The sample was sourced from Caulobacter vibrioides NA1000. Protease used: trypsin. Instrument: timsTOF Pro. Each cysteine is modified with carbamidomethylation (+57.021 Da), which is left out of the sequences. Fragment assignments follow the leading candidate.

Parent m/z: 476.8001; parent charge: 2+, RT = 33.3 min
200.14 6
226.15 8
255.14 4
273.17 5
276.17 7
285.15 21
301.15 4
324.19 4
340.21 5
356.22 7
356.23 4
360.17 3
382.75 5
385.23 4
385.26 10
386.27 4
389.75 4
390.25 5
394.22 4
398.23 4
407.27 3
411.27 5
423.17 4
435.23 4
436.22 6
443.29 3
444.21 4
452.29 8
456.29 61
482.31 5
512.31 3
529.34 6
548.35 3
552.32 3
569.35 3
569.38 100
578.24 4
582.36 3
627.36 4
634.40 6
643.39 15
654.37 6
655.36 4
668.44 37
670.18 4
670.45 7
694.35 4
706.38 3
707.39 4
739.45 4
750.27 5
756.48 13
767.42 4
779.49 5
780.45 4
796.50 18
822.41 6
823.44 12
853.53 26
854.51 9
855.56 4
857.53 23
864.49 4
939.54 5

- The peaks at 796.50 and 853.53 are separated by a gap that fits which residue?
  The residue matching the gap of 57.03 is glycine (G), residue mass 57.02.

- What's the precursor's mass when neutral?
  Result 951.586 Da; calc: (m/z − 1.00728) × 2.

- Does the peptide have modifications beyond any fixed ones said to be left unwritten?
  No, none.

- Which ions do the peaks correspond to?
    385.26 y3 +LPR
  456.29 y4 +A
  569.38 y5 +L
  668.44 y6 +V
  796.50 y7 +Q
  853.53 y8 +G
  285.15 b3 +VGQ
  779.49 y7-NH3
  390.25 y7-NH3^2

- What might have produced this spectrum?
  VGQVLALPR - 0.99

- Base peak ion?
  m/z 569.38 is identified as y5, representing the last 5 residues (LALPR), charge 1+.

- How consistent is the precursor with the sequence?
  Calculation gives m/z 476.8006, hence an error of -0.9 ppm.

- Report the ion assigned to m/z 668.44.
  m/z 668.44 corresponds to y6, i.e. the last 6 residues (VLALPR), charge 1+.